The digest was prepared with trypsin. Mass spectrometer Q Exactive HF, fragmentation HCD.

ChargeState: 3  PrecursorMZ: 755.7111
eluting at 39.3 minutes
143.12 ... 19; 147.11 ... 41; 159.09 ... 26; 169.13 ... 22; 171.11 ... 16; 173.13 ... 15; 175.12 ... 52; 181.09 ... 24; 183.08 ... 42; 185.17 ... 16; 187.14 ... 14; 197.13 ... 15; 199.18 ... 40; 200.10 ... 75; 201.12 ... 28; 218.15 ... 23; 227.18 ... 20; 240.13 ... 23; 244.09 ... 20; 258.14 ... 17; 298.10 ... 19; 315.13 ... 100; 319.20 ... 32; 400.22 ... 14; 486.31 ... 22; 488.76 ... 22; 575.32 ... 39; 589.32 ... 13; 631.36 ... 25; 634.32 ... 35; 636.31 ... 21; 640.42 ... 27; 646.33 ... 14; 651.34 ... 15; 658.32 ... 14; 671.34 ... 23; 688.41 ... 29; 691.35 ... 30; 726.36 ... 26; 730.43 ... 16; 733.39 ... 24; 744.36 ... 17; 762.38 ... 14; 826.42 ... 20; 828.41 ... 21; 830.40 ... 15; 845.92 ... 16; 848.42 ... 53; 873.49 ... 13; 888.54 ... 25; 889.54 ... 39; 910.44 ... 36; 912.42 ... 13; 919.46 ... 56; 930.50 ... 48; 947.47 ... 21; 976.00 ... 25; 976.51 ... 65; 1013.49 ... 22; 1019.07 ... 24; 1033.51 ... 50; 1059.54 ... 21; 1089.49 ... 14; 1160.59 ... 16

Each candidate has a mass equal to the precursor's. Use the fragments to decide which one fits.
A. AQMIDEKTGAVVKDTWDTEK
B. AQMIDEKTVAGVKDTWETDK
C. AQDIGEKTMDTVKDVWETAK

The answer is C. Count of matched b and y ions: 4 for A, 3 for B and 17 for C.

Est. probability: 99%
Identified fragments:
b3+: 315.13
b2+: 200.10
y8+: 976.51
y16++: 919.46
y7+: 848.42
y18++: 1033.51
b2-NH3+: 183.08
y1+: 147.11
y16-H2O++: 910.44
y5+: 634.32
y3+: 319.20
y2-NH3+: 201.12
W immonium: 159.09
y17++: 976.00
y6+: 733.39
y2+: 218.15
int. EK-H2O: 240.13
y8++: 488.76
y14++: 826.42
int. QD: 244.09
int. IG-CO: 143.12
b3-NH3+: 298.10
int. EK: 258.14
int. IG: 171.11
y7-H2O+: 830.40
b10+: 1089.49
y11++: 646.33
y13++: 762.38